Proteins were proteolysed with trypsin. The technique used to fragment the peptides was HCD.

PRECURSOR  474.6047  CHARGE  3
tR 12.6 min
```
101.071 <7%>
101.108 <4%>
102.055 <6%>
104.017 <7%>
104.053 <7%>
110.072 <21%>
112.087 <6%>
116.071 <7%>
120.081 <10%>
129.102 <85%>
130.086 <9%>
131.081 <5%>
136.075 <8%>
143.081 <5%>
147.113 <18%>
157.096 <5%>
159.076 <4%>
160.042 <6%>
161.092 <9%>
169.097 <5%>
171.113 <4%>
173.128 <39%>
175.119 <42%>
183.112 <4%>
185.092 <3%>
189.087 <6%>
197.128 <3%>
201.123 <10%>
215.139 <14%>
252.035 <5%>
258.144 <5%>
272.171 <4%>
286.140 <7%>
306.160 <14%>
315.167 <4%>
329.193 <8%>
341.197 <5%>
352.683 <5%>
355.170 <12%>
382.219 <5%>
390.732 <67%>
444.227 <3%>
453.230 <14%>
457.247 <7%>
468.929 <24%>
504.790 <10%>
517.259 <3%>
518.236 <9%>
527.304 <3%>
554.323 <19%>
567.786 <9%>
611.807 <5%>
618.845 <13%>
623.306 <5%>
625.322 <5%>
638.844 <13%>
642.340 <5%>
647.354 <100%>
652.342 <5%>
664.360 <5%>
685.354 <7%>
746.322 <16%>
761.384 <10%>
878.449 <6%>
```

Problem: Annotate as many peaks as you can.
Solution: y1 (175.119), y5^2 (341.197), y6^2 (390.732), y8^2 (504.790), y9^2 (554.323), y10^2 (618.845), y11^2 (647.354), b3 (315.167), b6 (642.340), y4-NH3 (527.304), y5-NH3 (664.360), y6-NH3^2 (382.219), y7-NH3 (878.449), y11-NH3^2 (638.844), b2-NH3 (169.097), b6-NH3 (625.322), a1 (101.108), precursor-NH3^3 (468.929), internal GEV (286.140), Imm-E (102.055), Imm-H (110.072), Imm-R-NH3 (112.087)

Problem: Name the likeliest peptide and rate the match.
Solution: KGEVIDVHNRVR, 99%